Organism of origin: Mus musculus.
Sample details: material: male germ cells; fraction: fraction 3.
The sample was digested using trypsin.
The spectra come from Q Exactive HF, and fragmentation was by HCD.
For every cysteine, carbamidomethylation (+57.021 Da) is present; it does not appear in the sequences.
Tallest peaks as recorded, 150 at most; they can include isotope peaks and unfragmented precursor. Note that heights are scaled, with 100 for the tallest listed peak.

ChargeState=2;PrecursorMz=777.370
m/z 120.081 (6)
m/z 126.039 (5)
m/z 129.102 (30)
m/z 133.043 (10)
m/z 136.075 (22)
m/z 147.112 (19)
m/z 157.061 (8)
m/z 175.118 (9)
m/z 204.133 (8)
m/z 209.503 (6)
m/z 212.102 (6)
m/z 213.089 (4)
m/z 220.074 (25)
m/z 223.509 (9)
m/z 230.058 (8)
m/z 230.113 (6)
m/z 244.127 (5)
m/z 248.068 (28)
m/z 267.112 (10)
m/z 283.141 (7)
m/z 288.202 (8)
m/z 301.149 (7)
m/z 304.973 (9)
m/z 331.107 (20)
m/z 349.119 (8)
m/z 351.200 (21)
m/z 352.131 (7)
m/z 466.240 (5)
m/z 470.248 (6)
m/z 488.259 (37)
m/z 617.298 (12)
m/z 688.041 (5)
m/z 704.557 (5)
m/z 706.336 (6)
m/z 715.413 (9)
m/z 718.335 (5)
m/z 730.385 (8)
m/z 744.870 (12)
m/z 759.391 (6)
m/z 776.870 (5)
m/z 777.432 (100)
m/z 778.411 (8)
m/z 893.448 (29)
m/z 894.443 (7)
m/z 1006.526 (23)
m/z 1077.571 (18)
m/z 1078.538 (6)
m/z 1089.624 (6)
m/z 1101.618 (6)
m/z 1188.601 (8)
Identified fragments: 147.112 -> y1; 204.133 -> y2; 351.200 -> y3; 488.259 -> y4; 617.298 -> y5; 730.385 -> y6; 893.448 -> y7; 1006.526 -> y8; 1077.571 -> y9; 248.068 -> b2; 349.119 -> b3; 129.102 -> y1-H2O; 470.248 -> y4-H2O; 1188.601 -> y10-NH3; 230.058 -> b2-H2O; 331.107 -> b3-H2O; 133.043 -> a1; 220.074 -> a2; 212.102 -> int TQ-H2O; 230.113 -> int TQ; 283.141 -> int TQA-H2O; 301.149 -> int TQA; 120.081 -> imm(F); 136.075 -> imm(Y)
Sequences that fit:
- CSTQALYIEHFGK, 99%
Mods: only the fixed ones | Formula: C69H104N18O21S | Monoisotopic mass: 1552.7344 Da | Explained intensity: 58% | Bonds covered: 11 of 12 | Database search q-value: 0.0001 | Precursor neutral mass: 1552.725 Da | Order not shown by the fragments: C1-S2